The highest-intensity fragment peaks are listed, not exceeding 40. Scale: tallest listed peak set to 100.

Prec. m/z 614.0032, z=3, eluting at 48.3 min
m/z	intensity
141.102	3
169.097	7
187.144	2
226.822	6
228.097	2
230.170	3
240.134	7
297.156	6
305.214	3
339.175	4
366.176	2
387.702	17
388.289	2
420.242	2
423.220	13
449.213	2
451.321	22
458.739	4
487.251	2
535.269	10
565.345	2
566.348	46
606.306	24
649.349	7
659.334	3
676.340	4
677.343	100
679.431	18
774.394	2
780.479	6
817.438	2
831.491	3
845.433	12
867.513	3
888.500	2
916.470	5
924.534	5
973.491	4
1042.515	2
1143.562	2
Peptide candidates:
1. (+304.21)-DDAAPAAGSTLDK(+304.21) | confident, 99%
PTMs: a TMTpro tag on the N-terminus and a TMTpro tag on K13
Molecular formula: C66[13C]14H132N16[15N]4O28
Neutral mass: 1838.988 Da
Order not shown by the fragments: none
Assigned peaks: 677.343: b4, 566.348: y2, 606.306: b3, 451.321: y1, 679.431: y3, 845.433: b6, 535.269: b2, 240.134: int AAP, 649.349: a4, 169.097: int AP, 780.479: y4, 297.156: int PAAG, 924.534: y6, 916.470: b7, 973.491: b8, 141.102: int AP-CO, 867.513: y5, 659.334: b4-H2O, 305.214: tag ion, 420.242: b1, 1042.515: b9-H2O, 774.394: b5, 817.438: a6, 1143.562: b10-H2O

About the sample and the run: Cleaved with trypsin. Acquisition was done on Orbitrap Fusion Lumos.